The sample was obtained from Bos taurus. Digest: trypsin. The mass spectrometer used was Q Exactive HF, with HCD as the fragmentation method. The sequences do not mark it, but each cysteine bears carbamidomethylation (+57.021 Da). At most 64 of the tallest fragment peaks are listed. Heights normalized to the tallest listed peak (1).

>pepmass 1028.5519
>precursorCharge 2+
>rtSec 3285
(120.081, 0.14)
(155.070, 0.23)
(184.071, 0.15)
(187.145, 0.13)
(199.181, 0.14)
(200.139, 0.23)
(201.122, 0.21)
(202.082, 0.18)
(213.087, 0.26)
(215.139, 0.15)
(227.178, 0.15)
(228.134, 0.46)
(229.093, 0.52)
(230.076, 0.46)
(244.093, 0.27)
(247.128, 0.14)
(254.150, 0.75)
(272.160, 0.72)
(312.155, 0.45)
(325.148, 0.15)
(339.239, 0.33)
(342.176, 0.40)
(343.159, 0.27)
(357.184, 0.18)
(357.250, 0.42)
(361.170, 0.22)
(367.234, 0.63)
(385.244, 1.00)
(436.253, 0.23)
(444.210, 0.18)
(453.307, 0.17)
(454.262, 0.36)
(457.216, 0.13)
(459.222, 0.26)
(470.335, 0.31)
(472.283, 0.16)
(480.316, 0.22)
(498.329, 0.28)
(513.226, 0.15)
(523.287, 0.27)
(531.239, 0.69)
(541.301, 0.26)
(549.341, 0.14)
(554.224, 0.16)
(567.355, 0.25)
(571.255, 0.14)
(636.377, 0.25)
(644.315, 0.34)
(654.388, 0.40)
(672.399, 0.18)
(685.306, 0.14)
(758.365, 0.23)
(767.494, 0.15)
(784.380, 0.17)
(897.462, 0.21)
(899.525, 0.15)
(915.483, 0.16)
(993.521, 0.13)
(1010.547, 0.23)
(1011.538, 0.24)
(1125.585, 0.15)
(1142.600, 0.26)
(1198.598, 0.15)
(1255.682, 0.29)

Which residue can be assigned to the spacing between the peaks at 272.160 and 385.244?
Peak-to-peak difference 113.084; matches leucine or isoleucine (L/I), residue mass 113.084.

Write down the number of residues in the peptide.
19 amino acid residues.

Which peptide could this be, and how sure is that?
1. IGTIISSLNENLVNNLNDI - 99%

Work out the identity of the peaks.
385.244 (b4+) | 254.150 (b3-H2O+) | 272.160 (b3+) | 367.234 (b4-H2O+) | 357.250 (a4+) | 342.176 (internal NNL) | 654.388 (b7-H2O+) | 470.335 (a5+) | 1255.682 (b12+) | 498.329 (b5+) | 343.159 (y3-H2O+) | 1142.600 (b11+) | 567.355 (b6-H2O+) | 1011.538 (b10-NH3+) | 1010.547 (b10-H2O+) | 480.316 (b5-H2O+) | 361.170 (y3+) | 897.462 (y8-NH3+) | 672.399 (b7+) | 444.210 (internal SLNE) | 784.380 (y7-NH3+) | 899.525 (b9+) | 1125.585 (b11-NH3+) | 247.128 (y2+) | 685.306 (y6-NH3+)

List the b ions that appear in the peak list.
b3, b4, b5, b7, b9, b11 and b12.